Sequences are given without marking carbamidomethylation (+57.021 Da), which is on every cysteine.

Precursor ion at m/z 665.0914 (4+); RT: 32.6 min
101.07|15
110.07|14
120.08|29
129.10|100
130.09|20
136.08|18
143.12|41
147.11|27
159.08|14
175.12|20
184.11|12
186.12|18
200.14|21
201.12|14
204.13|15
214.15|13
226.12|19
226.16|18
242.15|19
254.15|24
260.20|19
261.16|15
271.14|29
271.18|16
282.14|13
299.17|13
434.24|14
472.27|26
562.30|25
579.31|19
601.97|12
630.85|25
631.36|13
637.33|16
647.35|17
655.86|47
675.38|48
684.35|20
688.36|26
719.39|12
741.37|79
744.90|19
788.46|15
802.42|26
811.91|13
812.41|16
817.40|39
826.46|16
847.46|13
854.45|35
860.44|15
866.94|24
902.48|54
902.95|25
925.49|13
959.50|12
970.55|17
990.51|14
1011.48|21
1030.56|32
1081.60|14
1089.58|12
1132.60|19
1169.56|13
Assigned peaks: 129.10: y1-18 | 741.37: b7 | 854.45: b8 | 120.08: imm. F | 147.11: y1 | 802.42: y14^2+ | 688.36: y12^2+ | 472.27: b4 | 630.85: y11^2+ | 254.15: y6^3+ | 866.94: y15^2+ | 130.09: y1-17 | 684.35: b6 | 1132.60: y10 | 260.20: y2 | 242.15: int(GLA) | 744.90: y13^2+ | 826.46: a8 | 101.07: imm. Q | 847.46: y7 | 1169.56: b11 | 925.49: b9 | 601.97: y16^3+
Leading candidate: ARPFPDGLAEDIDKGEVSSRQELK, 99%
Mass error: -3.4 ppm
Bonds covered: 14 of 23
Protein match: Elongation factor 2 (EEF2, A0A3Q2IB08)
Protein positions: 606-629
Neutral mass: 2656.336 Da
Order not fixed by the main ion series: A1-F4, P5-D6, G15-V17, S19-E22

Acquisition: The sample derives from Equus caballus. The digest was prepared with trypsin. The peptide ions were fragmented by HCD; the mass spectrometer was Q Exactive HF.